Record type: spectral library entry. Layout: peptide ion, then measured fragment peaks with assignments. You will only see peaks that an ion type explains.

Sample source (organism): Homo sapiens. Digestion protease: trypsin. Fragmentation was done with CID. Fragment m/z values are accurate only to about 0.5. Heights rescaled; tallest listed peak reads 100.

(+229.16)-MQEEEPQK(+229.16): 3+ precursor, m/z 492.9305
301.29;100 "y3++"
356.80;3 "y4-H2O++"
374.27;5 "b4++"
376.28;13 "y1"
377.37;1 "y1 iso1"
421.22;2 "y5-H2O++"
438.80;11 "b5++"
478.14;6 "b6-H2O++"
504.31;6 "y2"
505.30;1 "y2 iso1"
601.27;18 "y3"
602.32;4 "y3 iso1"
618.11;4 "b3"
619.12;1 "b3 iso1"
747.24;6 "b4"
748.28;2 "b4 iso1"
876.25;31 "b5"
877.38;10 "b5 iso1"
Conf.: very strong